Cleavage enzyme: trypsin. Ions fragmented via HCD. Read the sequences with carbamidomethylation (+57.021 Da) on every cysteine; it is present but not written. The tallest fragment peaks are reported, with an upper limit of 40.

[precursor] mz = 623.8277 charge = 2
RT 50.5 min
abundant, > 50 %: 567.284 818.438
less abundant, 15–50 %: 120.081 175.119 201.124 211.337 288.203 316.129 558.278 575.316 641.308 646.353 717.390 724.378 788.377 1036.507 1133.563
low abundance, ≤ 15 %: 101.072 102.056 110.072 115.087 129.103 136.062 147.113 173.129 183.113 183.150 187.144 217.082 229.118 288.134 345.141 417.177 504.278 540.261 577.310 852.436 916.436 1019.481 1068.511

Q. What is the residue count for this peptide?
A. It has 11 residues.

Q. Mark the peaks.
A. 175.119 y1 +R; 288.203 y2 +L; 504.278 y4 +SE; 575.316 y5 +A; 646.353 y6 +A; 717.390 y7 +A; 818.438 y8 +T; 1036.507 y9 +W(+31.99); 1133.563 y10 +P; 567.284 y10++; 1019.481 y9-NH3; 183.150 a2; 217.082 internal-SE; 288.134 internal-PW(+31.99)-CO; 316.129 internal-PW(+31.99); 417.177 internal-PW(+31.99)T; 102.056 immonium E

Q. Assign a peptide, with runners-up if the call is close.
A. IPW(+31.99)TAAASELR 0.90

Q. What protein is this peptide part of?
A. SRA stem-loop-interacting RNA-binding protein, mitochondrial (Slirp, Q9D8T7), residues 26 to 36.

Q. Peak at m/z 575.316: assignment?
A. The signal at m/z 575.316 is annotated y5: the last 5 residues (ASELR), charge 1+.

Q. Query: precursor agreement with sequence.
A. Computed m/z 623.8250, giving +4.4 ppm error.

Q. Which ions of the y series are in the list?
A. y1, y2, y4, y5, y6, y7, y8, y9 and y10.